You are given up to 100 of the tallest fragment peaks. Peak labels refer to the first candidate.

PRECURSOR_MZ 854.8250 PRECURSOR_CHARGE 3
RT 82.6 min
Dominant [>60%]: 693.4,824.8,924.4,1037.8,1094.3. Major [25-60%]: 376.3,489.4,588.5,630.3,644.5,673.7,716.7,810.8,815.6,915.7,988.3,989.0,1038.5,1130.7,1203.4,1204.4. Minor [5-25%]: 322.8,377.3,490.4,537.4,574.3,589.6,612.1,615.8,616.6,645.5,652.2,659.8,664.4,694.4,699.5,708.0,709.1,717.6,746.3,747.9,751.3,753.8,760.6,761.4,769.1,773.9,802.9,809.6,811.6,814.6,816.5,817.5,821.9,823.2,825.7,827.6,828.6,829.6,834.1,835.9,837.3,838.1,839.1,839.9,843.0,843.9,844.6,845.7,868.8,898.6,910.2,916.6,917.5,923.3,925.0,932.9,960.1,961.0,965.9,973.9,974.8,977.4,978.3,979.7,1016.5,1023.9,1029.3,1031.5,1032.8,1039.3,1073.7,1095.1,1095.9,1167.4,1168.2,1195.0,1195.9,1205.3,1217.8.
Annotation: y1 376.3, y2 489.4, y3 588.5, y5 844.6, y6 915.7, y9 1217.8, y13²⁺ 809.6, y16²⁺ 960.1, b2 644.5, b2²⁺ 322.8, b6 1073.7, b6²⁺ 537.4, b9²⁺ 673.7, b11²⁺ 760.6, b12²⁺ 824.8, b14²⁺ 924.4, b15²⁺ 988.3, b16²⁺ 1037.8, b17²⁺ 1094.3, y4-NH3 699.5, y5-NH3 827.6, y6-NH3 898.6, b11-H2O²⁺ 751.3, b12-H2O²⁺ 815.6, y8 or b7 1130.7, y1 iso1 377.3, y2 iso1 490.4, y3 iso1 589.6, b2 iso1 645.5, y5 iso1 845.7, y6 iso1 916.6
Plausible peptides: {"(tmt)-GK(tmt)PGFQGQSSSQAQQVIK(tmt)": "near certain, 99%"}
Mods: a TMT 6/10/11-plex tag on the N-terminus, a TMT 6/10/11-plex tag on K2 and a TMT 6/10/11-plex tag on K18
Molecular formula: C104[13C]12H191N28[15N]3O33
Mass error: -0.1 ppm
Bonds covered: 11 of 17
Observed mass: 2561.453 Da

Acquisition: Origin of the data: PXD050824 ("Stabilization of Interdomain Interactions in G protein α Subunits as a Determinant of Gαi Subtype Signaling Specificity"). The origin of the sample is Homo sapiens. The peptides result from digestion with trypsin. Instrument: Orbitrap Fusion; fragmentation: CID. Fragment masses are of low resolution, good to about 0.5 m/z.